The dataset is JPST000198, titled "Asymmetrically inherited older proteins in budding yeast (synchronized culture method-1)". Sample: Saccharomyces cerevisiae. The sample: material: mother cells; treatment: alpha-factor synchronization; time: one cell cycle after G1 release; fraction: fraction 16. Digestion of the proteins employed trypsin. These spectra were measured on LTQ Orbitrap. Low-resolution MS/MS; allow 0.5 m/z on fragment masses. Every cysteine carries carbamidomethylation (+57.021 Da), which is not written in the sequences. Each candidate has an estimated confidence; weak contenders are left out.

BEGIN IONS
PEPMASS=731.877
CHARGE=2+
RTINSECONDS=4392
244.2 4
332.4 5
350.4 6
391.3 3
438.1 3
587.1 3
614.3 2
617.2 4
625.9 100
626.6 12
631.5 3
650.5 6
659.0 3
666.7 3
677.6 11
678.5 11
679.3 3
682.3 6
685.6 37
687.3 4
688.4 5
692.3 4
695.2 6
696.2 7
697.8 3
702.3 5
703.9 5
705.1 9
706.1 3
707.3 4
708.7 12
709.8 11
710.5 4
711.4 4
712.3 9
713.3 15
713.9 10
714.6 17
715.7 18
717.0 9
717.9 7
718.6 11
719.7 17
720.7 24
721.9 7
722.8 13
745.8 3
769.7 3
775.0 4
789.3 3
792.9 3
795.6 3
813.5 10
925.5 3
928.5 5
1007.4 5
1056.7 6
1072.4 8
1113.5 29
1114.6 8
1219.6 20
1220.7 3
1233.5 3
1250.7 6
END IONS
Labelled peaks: {"y2": 244.2, "y3": 391.3, "y10^2+": 625.9, "y11^2+": 682.3, "p-H2O^2+": 722.8, "y6": 813.5, "b8": 925.5, "y7": 928.5, "y8": 1056.7, "b9": 1072.4, "y9": 1113.5, "y9 M+1": 1114.6, "b10": 1219.6, "b10 M+1": 1220.7, "y10-NH3": 1233.5, "y10": 1250.7}
Match: VIHGQDFQFFPK (confidence 0.99)
PTMs: none | Chemical formula: C71H99N17O17 | Calculated mass: 1461.7405 Da | Matched intensity: 38% | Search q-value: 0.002 | Protein's organism: Saccharomyces cerevisiae | Observed mass: 1461.739 Da